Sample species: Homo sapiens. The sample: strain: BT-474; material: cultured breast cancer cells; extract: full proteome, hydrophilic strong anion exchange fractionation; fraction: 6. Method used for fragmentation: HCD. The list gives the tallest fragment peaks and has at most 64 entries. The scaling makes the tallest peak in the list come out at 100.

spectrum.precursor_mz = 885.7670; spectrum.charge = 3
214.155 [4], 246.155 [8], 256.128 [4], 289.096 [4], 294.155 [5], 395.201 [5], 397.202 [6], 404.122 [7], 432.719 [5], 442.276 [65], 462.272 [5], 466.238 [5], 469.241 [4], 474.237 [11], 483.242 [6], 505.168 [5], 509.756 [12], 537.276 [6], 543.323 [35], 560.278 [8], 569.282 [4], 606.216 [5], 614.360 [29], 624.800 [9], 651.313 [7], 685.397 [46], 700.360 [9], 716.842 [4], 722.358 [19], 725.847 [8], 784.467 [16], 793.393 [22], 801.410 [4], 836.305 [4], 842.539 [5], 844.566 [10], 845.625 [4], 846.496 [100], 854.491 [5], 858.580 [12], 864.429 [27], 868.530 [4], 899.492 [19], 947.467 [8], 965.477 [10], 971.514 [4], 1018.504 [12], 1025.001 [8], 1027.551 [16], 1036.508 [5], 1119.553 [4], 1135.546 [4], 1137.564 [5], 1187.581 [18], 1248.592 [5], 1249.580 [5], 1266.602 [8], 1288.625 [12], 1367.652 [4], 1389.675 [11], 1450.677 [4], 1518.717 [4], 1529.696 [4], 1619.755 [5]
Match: [+43.0058]-LHTAANAAATATETTC[+57.0215]QDVAATPVAR (firm, 99%)
Modified residues: carbamylation on the N-terminus and carbamidomethylation on C16 | Elemental formula: C108H179N35O41S | Monoisotopic mass: 2654.2718 Da | From protein: Large ribosomal subunit protein mL65 (MRPS30, Q9NP92) | Location: 18-43 | Organism: Homo sapiens | Measured neutral mass: 2654.279 Da | Residues the ladder does not order: L1-H2, P23-V24, A25-R26
Matched peaks:
mz,ion
246.155,y2
289.096,int(C[+57.0215]Q)
294.155,b2
395.201,b3
397.202,b8 2+
404.122,int(C[+57.0215]QD)
432.719,b9 2+
442.276,y4
466.238,b4
474.237,b10-H2O 2+
483.242,b10 2+
505.168,int(TC[+57.0215]QD)
509.756,b11-H2O 2+
537.276,b5
543.323,y5
560.278,b12-H2O 2+
569.282,b12 2+
614.360,y6
624.800,b13-H2O 2+
651.313,b6
685.397,y7
722.358,b7
725.847,b15-H2O 2+
784.467,y8
793.393,b8
864.429,b9
899.492,y9
947.467,b10-H2O
965.477,b10
1018.504,b11-H2O
1027.551,y10
1036.508,b11
1119.553,b12-H2O
1137.564,b12
1187.581,y11
1248.592,b13-H2O
1249.580,b13-NH3
1266.602,b13
1288.625,y12
1367.652,b14
1389.675,y13
1450.677,b15-H2O
1518.717,y14
1619.755,y15